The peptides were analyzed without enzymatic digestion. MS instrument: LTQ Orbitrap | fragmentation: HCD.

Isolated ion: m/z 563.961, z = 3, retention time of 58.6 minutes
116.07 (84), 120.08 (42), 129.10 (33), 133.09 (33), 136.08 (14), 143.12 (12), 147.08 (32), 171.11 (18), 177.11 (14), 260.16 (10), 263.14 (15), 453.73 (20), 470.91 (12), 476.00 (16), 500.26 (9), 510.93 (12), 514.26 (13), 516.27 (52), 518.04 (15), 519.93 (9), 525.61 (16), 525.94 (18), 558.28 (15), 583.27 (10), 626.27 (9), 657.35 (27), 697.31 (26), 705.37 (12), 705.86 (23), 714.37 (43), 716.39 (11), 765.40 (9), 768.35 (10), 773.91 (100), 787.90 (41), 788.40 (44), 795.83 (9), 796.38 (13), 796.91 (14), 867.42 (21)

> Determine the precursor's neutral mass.
It is 1688.861 Da, since (m/z − 1.00728) × 3 gives that value.

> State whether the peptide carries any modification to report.
No, nothing to report.

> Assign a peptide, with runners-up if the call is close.
1. DRELISERWKNFP (99%)

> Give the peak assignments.
y1 116.07; y2 263.14; b4 514.26; b6 714.37; b8^2 500.26; b10^2 657.35; b12^2 787.90; b11-H2O^2 705.37; b11-NH3^2 705.86; precursor-NH3^3 558.28; F immonium 120.08; b12^2 isotope 788.40

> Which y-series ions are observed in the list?
y1 and y2.